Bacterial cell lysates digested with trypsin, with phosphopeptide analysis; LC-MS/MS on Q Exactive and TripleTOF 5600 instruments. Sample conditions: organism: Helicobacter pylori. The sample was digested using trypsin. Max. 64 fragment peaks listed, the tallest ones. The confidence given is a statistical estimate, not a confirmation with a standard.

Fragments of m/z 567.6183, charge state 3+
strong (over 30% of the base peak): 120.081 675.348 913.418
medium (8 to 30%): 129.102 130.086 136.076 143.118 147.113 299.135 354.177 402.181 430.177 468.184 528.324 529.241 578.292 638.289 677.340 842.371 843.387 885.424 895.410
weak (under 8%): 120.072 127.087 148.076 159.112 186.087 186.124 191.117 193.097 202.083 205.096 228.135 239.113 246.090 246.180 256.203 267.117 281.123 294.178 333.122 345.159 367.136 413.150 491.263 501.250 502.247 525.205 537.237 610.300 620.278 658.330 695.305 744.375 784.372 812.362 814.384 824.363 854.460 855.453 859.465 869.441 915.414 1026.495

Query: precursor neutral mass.
By the relation M = (m/z − 1.00728) × 3, M is 1699.833 Da.

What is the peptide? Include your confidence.
TGGN[Deamidated]HGIGFAIPSNMVK
How sure: high

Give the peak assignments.
147.113 y1, 246.180 y2, 491.263 y4, 578.292 y5, 675.348 y6, 859.465 y8, 468.184 b5, 525.205 b6, 638.289 b7, 695.305 b8, 842.371 b9, 913.418 b10, 1026.495 b11, 129.102 y1-H2O, 130.086 y1-NH3, 658.330 y6-NH3, 677.340 y13-NH3 2+, 620.278 b7-H2O, 824.363 b9-H2O, 895.410 b10-H2O, 814.384 a9, 885.424 a10, 202.083 int(SN), 205.096 int(GF), 228.135 int(GIG), 246.090 int(NM), 281.123 int(PSN-H2O), 299.135 int(PSN), 333.122 int(SNM), 345.159 int(NMV), 367.136 int(GGN[Deamidated]H), 430.177 int(PSNM), 529.241 int(PSNMV), 120.081 F immonium

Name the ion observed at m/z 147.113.
The ion at m/z 147.113 is y1, corresponding to the last residue (K), charge 1+.